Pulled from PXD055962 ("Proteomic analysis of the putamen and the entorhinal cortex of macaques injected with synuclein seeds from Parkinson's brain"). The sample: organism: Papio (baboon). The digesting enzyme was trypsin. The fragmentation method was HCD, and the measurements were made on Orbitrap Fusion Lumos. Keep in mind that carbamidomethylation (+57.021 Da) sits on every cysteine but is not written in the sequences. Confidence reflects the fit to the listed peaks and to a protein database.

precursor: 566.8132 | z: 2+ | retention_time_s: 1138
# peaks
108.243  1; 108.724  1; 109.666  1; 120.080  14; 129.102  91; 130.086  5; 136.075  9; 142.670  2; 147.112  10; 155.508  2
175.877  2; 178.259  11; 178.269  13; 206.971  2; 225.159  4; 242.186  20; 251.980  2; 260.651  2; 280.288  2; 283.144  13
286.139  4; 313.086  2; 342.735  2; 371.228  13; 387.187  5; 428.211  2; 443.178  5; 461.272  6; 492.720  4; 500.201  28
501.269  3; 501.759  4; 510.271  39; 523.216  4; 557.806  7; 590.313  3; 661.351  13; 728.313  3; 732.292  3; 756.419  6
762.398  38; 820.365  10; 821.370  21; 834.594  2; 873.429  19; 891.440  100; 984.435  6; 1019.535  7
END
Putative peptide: LKETAENSLK
How sure: 99%
Molecular formula: C48H85N13O18; Theoretical neutral mass: 1131.6136 Da; Precursor mass error: -1.5 ppm; Share of listed intensity explained: 68%; From protein: Heat shock protein 105 kDa (HSPH1, A0A096MWZ0); Protein positions: 252-261; Residues the ladder does not order: N7-S8
Peak assignments: {"891.440": "y8", "129.102": "y1-H2O", "510.271": "y9++", "762.398": "y7", "242.186": "b2", "873.429": "b8", "371.228": "b3", "661.351": "y6", "147.112": "y1", "557.806": "prec-H2O++", "1019.535": "y9", "461.272": "y4", "130.086": "y1-NH3", "501.759": "y9-NH3++", "225.159": "b2-NH3", "590.313": "y5", "501.269": "y9-H2O++", "428.211": "b8-H2O++"}